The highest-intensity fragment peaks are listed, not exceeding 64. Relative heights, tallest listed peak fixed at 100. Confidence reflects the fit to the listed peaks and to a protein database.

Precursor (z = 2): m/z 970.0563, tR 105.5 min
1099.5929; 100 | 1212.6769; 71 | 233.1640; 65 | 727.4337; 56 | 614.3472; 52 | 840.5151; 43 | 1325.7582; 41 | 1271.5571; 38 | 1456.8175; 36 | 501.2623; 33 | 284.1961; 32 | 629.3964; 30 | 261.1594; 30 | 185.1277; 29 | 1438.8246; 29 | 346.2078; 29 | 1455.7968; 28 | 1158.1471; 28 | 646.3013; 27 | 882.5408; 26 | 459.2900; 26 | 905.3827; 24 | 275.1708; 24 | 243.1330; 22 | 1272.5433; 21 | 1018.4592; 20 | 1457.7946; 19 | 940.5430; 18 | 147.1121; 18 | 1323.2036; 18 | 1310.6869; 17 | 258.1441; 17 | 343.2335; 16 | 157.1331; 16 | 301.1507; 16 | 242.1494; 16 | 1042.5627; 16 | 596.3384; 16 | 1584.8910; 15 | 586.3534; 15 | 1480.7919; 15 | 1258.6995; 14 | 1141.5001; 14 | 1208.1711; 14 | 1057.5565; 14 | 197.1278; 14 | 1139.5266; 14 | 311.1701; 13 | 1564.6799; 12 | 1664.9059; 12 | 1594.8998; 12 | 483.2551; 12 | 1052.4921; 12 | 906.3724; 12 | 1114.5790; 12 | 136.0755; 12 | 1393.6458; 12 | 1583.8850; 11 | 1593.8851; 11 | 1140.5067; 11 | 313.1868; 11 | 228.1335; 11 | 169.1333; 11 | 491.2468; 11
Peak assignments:
ion	m/z
y1	147.1121
int(LA-CO)	157.1331
int(PV-CO)	169.1333
int(LA)	185.1277
int(PV)	197.1278
y2-NH3	258.1441
y2	275.1708
int(ILG)	284.1961
b3	301.1507
int(GPVG)	311.1701
int(LAQ)	313.1868
y3	346.2078
y4	459.2900
b5-H2O	483.2551
b5	501.2623
a6	586.3534
b6-H2O	596.3384
b6	614.3472
y6	629.3964
b7	727.4337
b8	840.5151
y9	882.5408
y10	1042.5627
b10	1057.5565
y11	1099.5929
b11	1114.5790
y12	1212.6769
y13	1325.7582
y14	1438.8246
b15	1480.7919
b16	1593.8851
b16 M+1	1594.8998
Likeliest peptide: KGDTVIILGC(cam)GPVGLLAQK
Estimated confidence: 0.99
Alternatives: none found
Formula: C86H151N23O25S | Calculated mass: 1938.0972 Da | Mass error: +0.4 ppm | Backbone bonds with an ion: 13 of 18 | Protein match: Probable NAD alcohol dehydrogenase (BATR1942_01965, A0ABN3Z5W8) | Protein positions: 178-196 | Protein's organism: Bacillus atrophaeus | Precursor neutral mass: 1938.098 Da | Order not fixed by the main ion series: K1-D3, T4-V5, P12-V13, G14-L15

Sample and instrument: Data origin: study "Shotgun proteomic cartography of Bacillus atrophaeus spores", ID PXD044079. The sample originates from Bacillus atrophaeus ATCC 9372. Sample conditions: strain: ATCC 9372; material: spores; extract: SDS-PAGE single band, trypsin digest. The proteins underwent trypsin digestion. Recorded on Q Exactive HF.